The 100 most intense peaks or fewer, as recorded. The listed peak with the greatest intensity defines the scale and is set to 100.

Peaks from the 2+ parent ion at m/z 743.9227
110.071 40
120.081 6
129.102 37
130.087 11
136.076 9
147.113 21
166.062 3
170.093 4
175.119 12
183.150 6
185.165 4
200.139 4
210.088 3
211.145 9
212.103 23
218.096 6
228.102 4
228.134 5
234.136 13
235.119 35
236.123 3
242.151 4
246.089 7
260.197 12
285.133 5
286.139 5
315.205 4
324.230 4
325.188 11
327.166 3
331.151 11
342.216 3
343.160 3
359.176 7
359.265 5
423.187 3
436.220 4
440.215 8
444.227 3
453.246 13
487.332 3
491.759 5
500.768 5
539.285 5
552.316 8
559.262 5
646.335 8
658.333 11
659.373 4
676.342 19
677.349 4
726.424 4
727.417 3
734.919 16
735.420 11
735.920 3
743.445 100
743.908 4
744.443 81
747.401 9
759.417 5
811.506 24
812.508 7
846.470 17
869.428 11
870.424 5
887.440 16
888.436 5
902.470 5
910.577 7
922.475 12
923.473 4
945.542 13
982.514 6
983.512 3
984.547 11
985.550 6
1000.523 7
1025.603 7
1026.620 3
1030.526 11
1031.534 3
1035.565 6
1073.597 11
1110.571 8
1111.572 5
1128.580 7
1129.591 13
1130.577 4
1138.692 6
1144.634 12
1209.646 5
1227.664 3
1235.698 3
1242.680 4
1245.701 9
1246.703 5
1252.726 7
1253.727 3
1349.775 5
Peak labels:
- 147.11: y1
- 260.20: y2
- 359.27: y3
- 487.33: y4
- 811.51: y7
- 910.58: y8
- 1025.60: y9
- 1138.69: y10
- 1252.73: y11
- 1349.78: y12
- 235.12: b2
- 676.34: b6
- 887.44: b8
- 444.23: b8 2+
- 1000.52: b9
- 500.77: b9 2+
- 1128.58: b10
- 1227.66: b11
- 129.10: y1-H2O
- 130.09: y1-NH3
- 1235.70: y11-NH3
- 331.15: b3-H2O
- 559.26: b5-H2O
- 658.33: b6-H2O
- 869.43: b8-H2O
- 982.51: b9-H2O
- 491.76: b9-H2O 2+
- 1110.57: b10-H2O
- 1209.65: b11-H2O
- 734.92: parent-H2O 2+
- 200.14: NI-CO internal
- 212.10: PN internal
- 228.13: NI internal
- 242.15: LQ internal
- 325.19: PNI internal
- 343.16: NID internal
- 440.22: PNID internal
- 453.25: PNLQ internal
- 539.29: PNIDV internal
- 552.32: PNLQV internal
- 110.07: H immonium
- 236.12: b2 iso1
- 677.35: b6 iso1
- 735.42: parent-H2O 2+ iso1
- 735.92: parent-H2O 2+ iso2
- 812.51: y7 iso1
- 870.42: b8-H2O iso1
- 888.44: b8 iso1
- 983.51: b9-H2O iso1
- 1111.57: b10-H2O iso1
- 1253.73: y11 iso1
Suggested sequence: HPNIDVPNLQVIK (almost certain)
Molecular formula: C67H111N19O19
Precursor mass error: +0.3 ppm
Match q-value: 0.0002
Observed mass: 1485.831 Da
Apparently also in the isolation window: ASSVAQVVTTLQER (2+), giving y1 175.12, y6 747.40, y7 846.47, y8 945.54, y9 1073.60, y10 1144.63

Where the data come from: The protease used was trypsin. Peptide fragmentation: HCD.